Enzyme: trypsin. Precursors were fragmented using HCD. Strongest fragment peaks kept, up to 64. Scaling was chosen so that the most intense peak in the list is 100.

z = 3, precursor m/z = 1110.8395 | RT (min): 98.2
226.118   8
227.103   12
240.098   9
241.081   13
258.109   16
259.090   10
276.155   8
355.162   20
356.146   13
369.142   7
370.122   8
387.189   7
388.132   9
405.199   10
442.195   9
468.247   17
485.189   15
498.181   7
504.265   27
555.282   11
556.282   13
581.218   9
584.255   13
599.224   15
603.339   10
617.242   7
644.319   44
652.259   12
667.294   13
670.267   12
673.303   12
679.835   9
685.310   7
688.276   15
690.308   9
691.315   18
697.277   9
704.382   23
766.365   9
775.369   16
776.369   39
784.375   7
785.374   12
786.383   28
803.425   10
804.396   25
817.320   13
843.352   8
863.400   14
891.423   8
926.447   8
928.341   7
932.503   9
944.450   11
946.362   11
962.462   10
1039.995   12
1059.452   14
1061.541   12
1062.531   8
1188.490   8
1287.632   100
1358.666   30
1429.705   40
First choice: EEEQTAEELEQEQDNVAAPEEEVTVVEEK
Chance of being right: 0.99
Mods: none | Calculated monoisotopic mass: 3329.4794 Da | Error: +5.2 ppm | Bonds covered: 18 of 28 | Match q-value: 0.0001 | Observed mass: 3329.497 Da | Stretches of unproven order: Q4-T5, Q11-V16, P19-E20, E22-V23, E28-K29
Fragment ions: 276.16 (y2 +EK); 405.20 (y3 +E); 504.27 (y4 +V); 603.34 (y5 +V); 704.38 (y6 +T); 932.50 (y8 +EV); 1061.54 (y9 +E); 1287.63 (y11 +PE); 644.32 (y11++); 1358.67 (y12 +A); 679.84 (y12++); 1429.71 (y13 +A); 259.09 (b2 +EE); 388.13 (b3 +E); 617.24 (b5 +QT); 688.28 (b6 +A); 817.32 (b7 +E); 946.36 (b8 +E); 1059.45 (b9 +L); 1188.49 (b10 +E); 387.19 (y3-H2O); 241.08 (b2-H2O); 370.12 (b3-H2O); 498.18 (b4-H2O); 599.22 (b5-H2O); 670.27 (b6-H2O); 928.34 (b8-H2O); 227.10 (PE internal); 240.10 (EQ-H2O internal); 258.11 (EQ internal); 356.15 (PEE internal); 485.19 (PEEE internal); 584.26 (PEEEV internal)